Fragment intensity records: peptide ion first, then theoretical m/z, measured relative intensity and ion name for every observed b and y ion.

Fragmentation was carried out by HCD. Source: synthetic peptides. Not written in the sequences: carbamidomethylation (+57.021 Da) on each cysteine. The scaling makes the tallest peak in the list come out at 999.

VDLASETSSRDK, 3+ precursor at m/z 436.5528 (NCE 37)
147.1128 60 (y1), 215.1026 350 (b2),
262.1397 40 (y2), 328.1867 40 (b3),
347.1799 120 (y6²⁺), 411.7012 50 (y7²⁺),
418.2408 50 (y3), 455.2173 240 (y8²⁺),
490.7358 150 (y9²⁺), 505.2729 180 (y4),
592.3049 589 (y5), 693.3526 999 (y6),
822.3952 370 (y7), 909.4272 869 (y8),
980.4644 470 (y9)

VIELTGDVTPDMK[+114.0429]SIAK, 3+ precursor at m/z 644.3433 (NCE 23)
147.1128 30 (y1), 213.1598 350 (b2),
218.1499 20 (y2), 342.2024 120 (b3),
418.2660 20 (y4), 455.2864 50 (b4),
502.2657 240 (y8²⁺), 552.7896 50 (y9²⁺),
556.3341 30 (b5), 602.3237 10 (y10²⁺),
659.8372 10 (y11²⁺), 660.4039 10 (y5),
688.3480 180 (y12²⁺), 728.3825 50 (b7),
738.8718 290 (y13²⁺), 791.4444 10 (y6),
795.4138 280 (y14²⁺), 800.8980 10 (b14²⁺),
827.4509 50 (b8), 857.4400 10 (b15²⁺),
859.9351 999 (y15²⁺), 892.9586 10 (b16²⁺),
906.4713 20 (y7), 916.4771 70 (y16²⁺),
928.4986 20 (b9), 1003.5241 290 (y8),
1104.5718 100 (y9), 1203.6401 20 (y10),
1375.6886 10 (y12)

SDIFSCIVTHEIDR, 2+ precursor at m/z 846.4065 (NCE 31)
175.1190 605 (y1), 203.0663 182 (b2),
290.1459 121 (y2), 316.1503 787 (b3),
403.2299 182 (y3), 435.2274 91 (y7²⁺),
463.2187 242 (b4), 532.2725 272 (y4),
550.2507 121 (b5), 571.7848 212 (y9²⁺),
615.3008 363 (y10²⁺), 669.3315 515 (y5),
688.8350 666 (y11²⁺), 710.2814 91 (b6),
745.3770 363 (y12²⁺), 770.3792 939 (y6),
823.3655 61 (b7), 869.4476 999 (y7),
922.4339 61 (b8), 982.5316 484 (y8),
1142.5623 605 (y9), 1229.5942 999 (y10),
1376.6627 454 (y11)

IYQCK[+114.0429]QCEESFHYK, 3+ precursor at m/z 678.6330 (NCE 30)
147.1128 220 (y1), 277.1547 569 (b2),
310.1761 589 (y2), 405.2133 240 (b3),
447.2350 460 (y3), 565.2439 120 (b4),
594.3035 240 (y4), 681.3355 619 (y5),
735.3275 519 (y10²⁺), 810.3781 599 (y6),
815.3428 999 (y11²⁺), 862.8614 210 (b12²⁺),
879.3721 340 (y12²⁺), 939.4207 649 (y7),
944.3931 180 (b13²⁺), 960.9038 949 (y13²⁺),
1099.4513 759 (y8), 1227.5099 340 (y9),
1469.6478 100 (y10)

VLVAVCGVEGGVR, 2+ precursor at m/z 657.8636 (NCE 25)
175.1190 50 (y1), 213.1598 949 (b2),
274.1874 10 (y2), 312.2282 430 (b3),
331.2088 30 (y3), 383.2653 619 (b4),
388.2303 180 (y4), 417.2003 100 (y8²⁺),
466.7346 160 (y9²⁺), 482.3337 220 (b5),
502.2531 70 (y10²⁺), 517.2729 190 (y5),
551.7873 410 (y11²⁺), 608.3293 50 (y12²⁺),
616.3413 70 (y6), 642.3643 70 (b6),
673.3628 480 (y7), 699.3858 40 (b7),
798.4542 30 (b8), 833.3934 999 (y8),
927.4968 20 (b9), 932.4619 470 (y9),
1003.4990 639 (y10), 1102.5674 310 (y11)

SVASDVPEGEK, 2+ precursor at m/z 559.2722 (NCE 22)
147.1128 10 (y1), 187.1077 609 (b2),
258.1448 190 (b3), 333.1768 20 (y3),
345.1768 60 (b4), 460.2038 40 (b5),
466.2220 170 (y9²⁺), 515.7562 20 (y10²⁺),
559.2722 999 (y5), 658.3406 90 (y6),
773.3676 140 (y7), 860.3996 320 (y8),
931.4367 959 (y9)

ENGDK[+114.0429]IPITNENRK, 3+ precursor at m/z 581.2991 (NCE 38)
147.1128 30 (y1), 244.0928 40 (b2),
301.1143 10 (b3), 303.2139 20 (y2),
330.6748 30 (y5²⁺), 381.1987 80 (y6²⁺),
416.1412 10 (b4), 417.2568 170 (y3),
437.7407 20 (y7²⁺), 486.2671 290 (y8²⁺),
542.8091 40 (y9²⁺), 546.2994 110 (y4),
658.2791 20 (b5), 660.3423 330 (y5),
761.3900 999 (y6), 771.3632 40 (b6),
874.4741 210 (y7), 971.5269 799 (y8),
1084.6110 30 (y9)

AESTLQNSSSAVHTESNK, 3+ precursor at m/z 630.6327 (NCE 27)
147.1128 50 (y1), 201.0870 639 (b2),
261.1557 20 (y2), 288.1190 120 (b3),
348.1878 70 (y3), 358.1721 40 (y6²⁺),
389.1667 70 (b4), 443.2249 20 (y8²⁺),
477.2303 30 (y4), 486.7409 30 (y9²⁺),
502.2508 50 (b5), 530.2569 80 (y10²⁺),
573.7729 190 (y11²⁺), 578.2780 120 (y5),
630.3093 340 (b6), 630.7944 849 (y12²⁺),
694.8237 619 (y13²⁺), 715.3369 220 (y6),
744.3522 30 (b7), 751.3657 490 (y14²⁺),
801.8895 310 (y15²⁺), 814.4053 60 (y7),
845.4056 999 (y16²⁺), 885.4424 60 (y8),
909.9269 20 (y17²⁺), 972.4745 60 (y9),
1059.5065 90 (y10), 1146.5386 70 (y11),
1260.5815 80 (y12)

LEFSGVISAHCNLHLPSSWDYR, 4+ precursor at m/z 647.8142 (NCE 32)
175.1190 90 (y1), 243.1339 509 (b2),
338.1823 579 (y2), 390.2024 20 (b3),
453.2092 30 (y3), 455.7063 140 (y7²⁺),
477.2344 20 (b4), 512.2484 40 (y8²⁺),
562.2598 20 (y13³⁺), 580.7778 20 (y9²⁺),
585.9388 20 (y14³⁺), 614.9495 20 (y15³⁺),
633.3243 10 (b6), 639.2885 90 (y4),
652.6442 60 (y16³⁺), 658.3086 10 (b12²⁺),
685.6670 20 (y17³⁺), 704.6742 60 (y18³⁺),
726.3206 40 (y5), 733.6849 110 (y19³⁺),
774.3566 90 (y12²⁺), 782.7076 130 (y20³⁺),
783.3801 50 (b14²⁺), 813.3526 70 (y6),
825.7219 20 (y21³⁺), 842.8861 130 (y13²⁺),
878.4047 80 (y14²⁺), 910.4053 999 (y7),
921.9207 290 (y15²⁺), 978.4627 300 (y16²⁺),
1023.4894 180 (y8), 1027.9969 30 (y17²⁺),
1056.5076 100 (y18²⁺), 1100.0237 80 (y19²⁺),
1160.5483 60 (y9), 1315.6100 20 (b12),
1387.6753 20 (y11), 1547.7059 20 (y12)

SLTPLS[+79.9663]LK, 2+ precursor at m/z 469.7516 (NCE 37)
147.1128 480 (y1), 201.1234 999 (b2),
260.1969 150 (y2), 302.1711 130 (b3),
319.1697 260 (y5²⁺), 427.1952 80 (y3),
540.2793 40 (y4), 637.3320 140 (y5),
738.3798 70 (y6)